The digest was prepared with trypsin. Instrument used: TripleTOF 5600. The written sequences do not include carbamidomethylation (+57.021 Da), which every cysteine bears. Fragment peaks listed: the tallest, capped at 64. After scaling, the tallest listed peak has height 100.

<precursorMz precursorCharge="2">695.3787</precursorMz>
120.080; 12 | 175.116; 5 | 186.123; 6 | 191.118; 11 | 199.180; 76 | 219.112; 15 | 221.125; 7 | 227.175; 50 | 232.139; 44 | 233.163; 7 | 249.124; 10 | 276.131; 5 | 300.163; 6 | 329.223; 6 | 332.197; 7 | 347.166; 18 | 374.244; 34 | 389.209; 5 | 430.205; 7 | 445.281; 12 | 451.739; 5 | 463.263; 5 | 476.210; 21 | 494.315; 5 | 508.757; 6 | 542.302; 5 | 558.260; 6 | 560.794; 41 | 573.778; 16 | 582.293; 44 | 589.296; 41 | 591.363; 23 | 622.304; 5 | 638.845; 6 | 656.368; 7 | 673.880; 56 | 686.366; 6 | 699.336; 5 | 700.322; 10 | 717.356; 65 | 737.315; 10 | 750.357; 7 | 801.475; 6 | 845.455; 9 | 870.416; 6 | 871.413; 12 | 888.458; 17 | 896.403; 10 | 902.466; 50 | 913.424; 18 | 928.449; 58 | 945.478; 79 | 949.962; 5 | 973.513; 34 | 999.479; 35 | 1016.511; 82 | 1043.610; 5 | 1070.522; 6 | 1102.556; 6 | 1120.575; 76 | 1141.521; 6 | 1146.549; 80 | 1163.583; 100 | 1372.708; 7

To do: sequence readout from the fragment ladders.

Charge 2+ and m/z 695.3787 put the neutral mass of the precursor at 1388.743 Da.

y ladder, read from the C-terminal end, beginning with water plus a proton (19.018):
y1 175.116: +156.098 = R
y2 232.139: +57.023 = G
y3 347.166: +115.027 = D
y4 476.210: +129.044 = E
y 888.458: +412.248 = residues not identified by this step
y 945.478: +57.020 = G
y 1016.511: +71.033 = A
y 1163.583: +147.072 = F
Final y -> MH+: 226.17 = a mass that would fit L/I + L/I

b ladder, starting at 1.007 for a proton, read from the N-terminus:
b2 227.175: +226.168 = a mass that would fit L/I + L/I
b3 374.244: +147.069 = F
b4 445.281: +71.037 = A
b 1043.610: +598.329 = residues not identified by this step
MH+ less water exceeds the last b ion by 328.13, corresponding to residues not identified by this step

Reading, N- to C-terminus: <gap 226.168>FAG<gap 412.248>EDGR (unresolved stretches are given as masses).

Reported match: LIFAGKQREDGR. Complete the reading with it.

Gap 226.168 -> LI (226.168)
Gap 412.248 -> KQR (412.255)
Calculated mass 1388.752 Da; observed 1388.743 Da.

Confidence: 0.90
Annotated peaks: 120.080 (F immonium) | 175.116 (y1+) | 186.123 (internal-GK) | 191.118 (internal-FA-CO) | 199.180 (a2+) | 219.112 (internal-FA) | 227.175 (b2+) | 232.139 (y2+) | 276.131 (internal-FAG) | 332.197 (internal-IFA) | 347.166 (y3+) | 374.244 (b3+) | 445.281 (b4+) | 476.210 (y4+) | 508.757 (y9++) | 542.302 (internal-KQRE) | 573.778 (y10-NH3++) | 582.293 (y10++) | 638.845 (y11++) | 686.366 (prec-H2O++) | 888.458 (y7+) | 928.449 (y8-NH3+) | 945.478 (y8+) | 999.479 (y9-NH3+) | 1016.511 (y9+) | 1043.610 (b9+) | 1146.549 (y10-NH3+) | 1163.583 (y10+)